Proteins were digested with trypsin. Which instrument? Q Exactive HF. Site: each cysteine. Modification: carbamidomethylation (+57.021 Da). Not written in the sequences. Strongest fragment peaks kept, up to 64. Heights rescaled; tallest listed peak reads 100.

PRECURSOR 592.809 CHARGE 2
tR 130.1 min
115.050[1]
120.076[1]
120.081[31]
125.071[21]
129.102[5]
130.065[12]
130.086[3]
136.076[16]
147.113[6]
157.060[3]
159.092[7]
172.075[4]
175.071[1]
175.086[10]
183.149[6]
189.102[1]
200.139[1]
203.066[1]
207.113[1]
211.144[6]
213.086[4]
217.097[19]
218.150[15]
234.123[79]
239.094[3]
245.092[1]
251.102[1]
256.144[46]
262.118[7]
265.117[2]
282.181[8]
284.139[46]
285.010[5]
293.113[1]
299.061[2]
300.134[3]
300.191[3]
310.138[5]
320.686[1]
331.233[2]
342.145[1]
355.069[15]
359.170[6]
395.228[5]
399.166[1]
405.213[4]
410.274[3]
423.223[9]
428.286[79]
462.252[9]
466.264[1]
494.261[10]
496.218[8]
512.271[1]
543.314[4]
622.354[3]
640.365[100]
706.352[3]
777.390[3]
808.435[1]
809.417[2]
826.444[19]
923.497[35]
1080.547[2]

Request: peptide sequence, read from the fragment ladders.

From precursor m/z 592.809 and charge 2+, the neutral mass comes to 1183.603 Da.

From a start of water plus a proton (19.018), the y ions read from the C-terminal end:
y1 147.113: +128.095 = K
y2 218.150: +71.037 = A
y3 331.233: +113.083 = L/I
y4 428.286: +97.053 = P
y5 543.314: +115.028 = D
y6 640.365: +97.051 = P
y7 826.444: +186.079 = W
y8 923.497: +97.053 = P
End of the y ladder to MH+: 261.11 = a gap (could be F + N, in either order)

Reading from the N-terminal end, the b series starts at a proton (1.007):
b2 262.118: +261.111 = a gap (could be F + N, in either order)
b3 359.170: +97.052 = P

These steps get as far as <261.111>PWPDPLAK, leaving the gaps open. I and L are not distinguished.

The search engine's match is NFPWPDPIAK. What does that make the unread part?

261.111 Da is NF, whose residues add up to 261.111.
Its calculated mass is 1183.603 Da, and the precursor gives 1183.603.

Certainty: very strong
Fragment matches: imm(F) = 120.081 | y1-H2O+ = 129.102 | y1-NH3+ = 130.086 | y1+ = 147.113 | imm(W) = 159.092 | int(PI-CO) = 183.149 | y2-H2O+ = 200.139 | int(PI) = 211.144 | int(PD) = 213.086 | y2+ = 218.150 | a2+ = 234.123 | b2-NH3+ = 245.092 | int(PW-CO) = 256.144 | b2+ = 262.118 | int(PIA) = 282.181 | int(PW) = 284.139 | int(PDP) = 310.138 | y6++ = 320.686 | y3+ = 331.233 | b3-NH3+ = 342.145 | b3+ = 359.170 | int(WPD) = 399.166 | y7-NH3++ = 405.213 | y4-H2O+ = 410.274 | int(PDPI) = 423.223 | y4+ = 428.286 | y8++ = 462.252 | int(PDPIA) = 494.261 | int(PWPD) = 496.218 | y5+ = 543.314 | y6-H2O+ = 622.354 | y6+ = 640.365 | int(PWPDPI) = 706.352 | y7-H2O+ = 808.435 | y7-NH3+ = 809.417 | y7+ = 826.444 | y8+ = 923.497